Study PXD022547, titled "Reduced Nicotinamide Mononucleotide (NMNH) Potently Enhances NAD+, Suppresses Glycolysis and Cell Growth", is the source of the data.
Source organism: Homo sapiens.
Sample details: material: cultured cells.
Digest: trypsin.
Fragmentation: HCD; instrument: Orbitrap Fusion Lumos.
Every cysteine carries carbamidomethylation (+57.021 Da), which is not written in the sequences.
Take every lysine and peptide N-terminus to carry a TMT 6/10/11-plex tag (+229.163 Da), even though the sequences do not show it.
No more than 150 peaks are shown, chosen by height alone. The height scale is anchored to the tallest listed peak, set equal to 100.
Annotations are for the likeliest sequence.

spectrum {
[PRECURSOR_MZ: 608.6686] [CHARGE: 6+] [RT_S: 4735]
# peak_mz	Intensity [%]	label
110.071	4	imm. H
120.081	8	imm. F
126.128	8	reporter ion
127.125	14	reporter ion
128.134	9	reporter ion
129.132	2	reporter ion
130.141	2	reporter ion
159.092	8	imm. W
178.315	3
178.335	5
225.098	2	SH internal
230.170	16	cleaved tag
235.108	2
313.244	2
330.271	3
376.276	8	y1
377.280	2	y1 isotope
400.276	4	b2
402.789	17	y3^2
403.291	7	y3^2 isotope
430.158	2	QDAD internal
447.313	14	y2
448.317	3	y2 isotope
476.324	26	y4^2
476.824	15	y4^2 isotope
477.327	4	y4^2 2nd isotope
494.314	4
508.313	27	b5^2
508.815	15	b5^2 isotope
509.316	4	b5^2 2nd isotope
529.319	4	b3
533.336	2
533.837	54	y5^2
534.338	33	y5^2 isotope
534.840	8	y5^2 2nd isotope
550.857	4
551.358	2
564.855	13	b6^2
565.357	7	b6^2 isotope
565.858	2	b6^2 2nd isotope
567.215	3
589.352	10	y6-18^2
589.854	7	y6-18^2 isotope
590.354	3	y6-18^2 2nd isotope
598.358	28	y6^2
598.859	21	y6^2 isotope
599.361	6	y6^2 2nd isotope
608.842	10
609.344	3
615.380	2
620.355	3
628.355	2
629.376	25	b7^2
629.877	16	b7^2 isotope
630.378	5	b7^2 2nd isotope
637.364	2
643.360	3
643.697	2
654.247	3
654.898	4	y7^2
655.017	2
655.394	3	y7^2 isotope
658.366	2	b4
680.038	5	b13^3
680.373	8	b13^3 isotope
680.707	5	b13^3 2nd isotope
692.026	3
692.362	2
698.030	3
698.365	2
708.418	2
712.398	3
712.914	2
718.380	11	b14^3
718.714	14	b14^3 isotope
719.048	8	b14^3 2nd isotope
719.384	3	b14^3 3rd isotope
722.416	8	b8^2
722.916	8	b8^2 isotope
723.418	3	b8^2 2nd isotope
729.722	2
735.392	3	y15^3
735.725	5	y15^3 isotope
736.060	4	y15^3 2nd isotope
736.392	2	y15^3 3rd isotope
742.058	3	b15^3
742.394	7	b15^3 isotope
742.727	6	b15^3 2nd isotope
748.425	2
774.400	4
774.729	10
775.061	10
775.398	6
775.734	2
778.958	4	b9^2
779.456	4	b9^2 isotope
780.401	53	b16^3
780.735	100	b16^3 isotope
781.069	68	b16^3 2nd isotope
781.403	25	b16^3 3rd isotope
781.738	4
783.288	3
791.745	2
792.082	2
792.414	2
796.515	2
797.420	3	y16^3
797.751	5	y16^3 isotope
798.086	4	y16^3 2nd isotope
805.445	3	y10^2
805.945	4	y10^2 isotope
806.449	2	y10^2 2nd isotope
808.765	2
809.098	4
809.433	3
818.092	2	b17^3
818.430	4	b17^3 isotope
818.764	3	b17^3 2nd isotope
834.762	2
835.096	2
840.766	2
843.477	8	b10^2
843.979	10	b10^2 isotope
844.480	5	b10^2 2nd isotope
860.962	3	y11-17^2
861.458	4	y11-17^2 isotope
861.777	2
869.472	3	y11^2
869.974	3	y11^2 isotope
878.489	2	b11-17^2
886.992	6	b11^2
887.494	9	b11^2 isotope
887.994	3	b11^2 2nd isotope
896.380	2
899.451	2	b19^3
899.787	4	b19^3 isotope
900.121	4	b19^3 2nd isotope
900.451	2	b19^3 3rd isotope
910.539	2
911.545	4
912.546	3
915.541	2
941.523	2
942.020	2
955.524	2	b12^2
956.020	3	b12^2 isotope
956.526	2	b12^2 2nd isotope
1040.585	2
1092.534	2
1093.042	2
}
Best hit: AVEEKIEWLESHQDADIEDFKAK
Conf.: confident
Modified residues: only the fixed ones; Calculated monoisotopic mass: 3645.9702 Da; Intensity explained: 85%; Backbone bonds with an ion: 21 of 22